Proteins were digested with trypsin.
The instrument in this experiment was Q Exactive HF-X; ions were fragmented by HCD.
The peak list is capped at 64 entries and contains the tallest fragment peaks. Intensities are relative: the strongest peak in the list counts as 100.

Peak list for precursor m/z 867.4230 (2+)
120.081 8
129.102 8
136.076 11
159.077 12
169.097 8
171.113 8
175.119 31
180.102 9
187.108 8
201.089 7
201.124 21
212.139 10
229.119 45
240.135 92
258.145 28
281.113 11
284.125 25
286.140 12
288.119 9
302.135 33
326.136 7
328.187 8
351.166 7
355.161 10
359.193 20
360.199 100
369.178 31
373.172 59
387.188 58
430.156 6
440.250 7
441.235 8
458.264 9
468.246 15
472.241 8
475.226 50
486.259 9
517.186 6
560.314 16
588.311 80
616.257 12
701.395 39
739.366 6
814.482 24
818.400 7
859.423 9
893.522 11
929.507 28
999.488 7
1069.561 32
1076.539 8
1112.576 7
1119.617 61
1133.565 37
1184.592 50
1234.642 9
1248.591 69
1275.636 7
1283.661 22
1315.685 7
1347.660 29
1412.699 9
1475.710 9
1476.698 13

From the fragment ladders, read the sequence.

From precursor m/z 867.4230 and charge 2+, the neutral mass comes to 1732.831 Da.

y series read C-terminus first; origin at water plus a proton (19.018):
y1 175.119: +156.101 = R
y3 360.199: +185.080 = possibly A + N, or G + Q (order not shown)
y4 475.226: +115.027 = D
y5 588.311: +113.085 = L/I
y6 701.395: +113.084 = L/I
y7 814.482: +113.087 = L/I
y8 929.507: +115.025 = D
y9 1076.539: +147.032 = M(+15.99)
y10 1133.565: +57.026 = G
y11 1248.591: +115.026 = D
y12 1347.660: +99.069 = V
y13 1476.698: +129.038 = E
Step from the final y ion to the whole peptide (MH+): 257.14 = possibly E + K, or R + T (order not shown)

Start at 1.007 (a proton) and follow the b series from the N-terminus:
b2 159.077: +158.070 = possibly A + S, or G + T (order not shown)
b3 258.145: +99.068 = V
b4 387.188: +129.043 = E
b5 486.259: +99.071 = V

Result: (158.070 Da)VEVDGM(+15.99)DLLLD(185.080 Da)R, incomplete where a mass is shown. Mass does not tell L from I, so L stands for either.

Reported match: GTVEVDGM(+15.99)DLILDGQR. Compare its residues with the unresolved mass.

GT weighs 158.069, for the gap of 158.070.
GQ weighs 185.080, for the gap of 185.080.
Calculated mass 1732.830 Da; observed 1732.831 Da.

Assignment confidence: near certain
Annotation:
ion	m/z
y(3)	360.199
b(3)-18	240.135
y(5)	588.311
y(11)	1248.591
b(4)	387.188
y(11)-64	1184.592
y(4)	475.226
int. VE	229.119
y(6)	701.395
y(10)	1133.565
y(10)-64	1069.561
y(1)	175.119
b(4)-18	369.178
y(12)	1347.660
y(8)	929.507
b(3)	258.145
y(7)	814.482
y(12)-64	1283.661
int. TV	201.124
a(4)	359.193
b(5)-18	468.246
y(13)	1476.698
b(2)	159.077
int. LDG	286.140
a(5)	458.264
b(5)	486.259
y(13)-64	1412.699
int. VEV	328.187
y(9)	1076.539